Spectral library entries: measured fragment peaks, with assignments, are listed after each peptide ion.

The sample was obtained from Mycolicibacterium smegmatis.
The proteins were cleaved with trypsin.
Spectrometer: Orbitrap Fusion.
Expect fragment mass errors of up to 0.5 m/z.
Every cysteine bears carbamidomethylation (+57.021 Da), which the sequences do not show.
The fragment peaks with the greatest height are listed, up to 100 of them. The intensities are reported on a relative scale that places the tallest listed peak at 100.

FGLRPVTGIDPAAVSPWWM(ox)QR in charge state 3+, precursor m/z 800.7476
129.23 = 19 | 136.09 = 37 | 141.07 = 20 | 143.07 = 14 | 147.11 = 9
157.08 = 22 (y1-18) | 159.03 = 13 (Imm-W) | 169.08 = 45 | 171.18 = 10 | 175.10 = 29 (y1)
183.16 = 10 | 185.14 = 23 | 187.02 = 12 | 193.05 = 11 | 199.13 = 17
200.05 = 14 | 201.21 = 22 | 212.13 = 15 | 213.22 = 19 | 215.08 = 9
217.10 = 10 | 227.19 = 27 | 229.07 = 10 | 233.13 = 10 | 240.17 = 27
243.10 = 12 | 245.09 = 11 | 256.19 = 14 | 257.14 = 14 | 284.07 = 37
325.16 = 13 | 328.16 = 14 | 344.45 = 13 | 345.27 = 17 | 358.21 = 14
386.27 = 14 (b7^2) | 387.09 = 14 | 399.32 = 15 | 438.10 = 15 | 441.08 = 14
445.17 = 13 | 450.07 = 16 | 457.32 = 18 | 460.60 = 41 | 519.81 = 16
528.52 = 18 | 529.48 = 23 | 541.42 = 11 | 557.35 = 14 | 572.35 = 17
577.53 = 20 (b11^2) | 597.95 = 13 | 599.04 = 13 | 603.92 = 14 | 613.32 = 18 (b12^2)
636.17 = 27 (y4) | 648.57 = 20 (b13^2) | 649.42 = 16 | 662.31 = 12 | 670.47 = 13 (b6)
671.42 = 20 | 703.24 = 12 | 708.45 = 11 | 753.05 = 11 | 754.01 = 9
758.37 = 12 | 762.33 = 12 | 771.60 = 11 | 772.42 = 9 | 822.38 = 13 (y5)
828.49 = 27 (b8) | 829.49 = 13 (b8 13C) | 849.41 = 19 | 855.47 = 49 | 856.62 = 35
913.76 = 18 | 919.45 = 49 (y6) | 920.48 = 31 (y6 13C) | 921.38 = 14 | 941.57 = 20 (b9)
942.40 = 54 | 943.40 = 21 | 948.61 = 16 | 985.11 = 22 | 1006.49 = 33 (y7)
1007.43 = 24 (y7 13C) | 1035.53 = 17 | 1040.98 = 14 | 1042.66 = 22 | 1056.60 = 100 (b10)
1057.53 = 66 (b10 13C) | 1058.57 = 22 | 1105.54 = 13 (y8) | 1106.48 = 11 (y8 13C) | 1112.60 = 11
1113.62 = 11 | 1176.65 = 10 (y9) | 1224.60 = 19 (b12) | 1246.69 = 21 | 1295.80 = 13 (b13)
Conf.: 0.99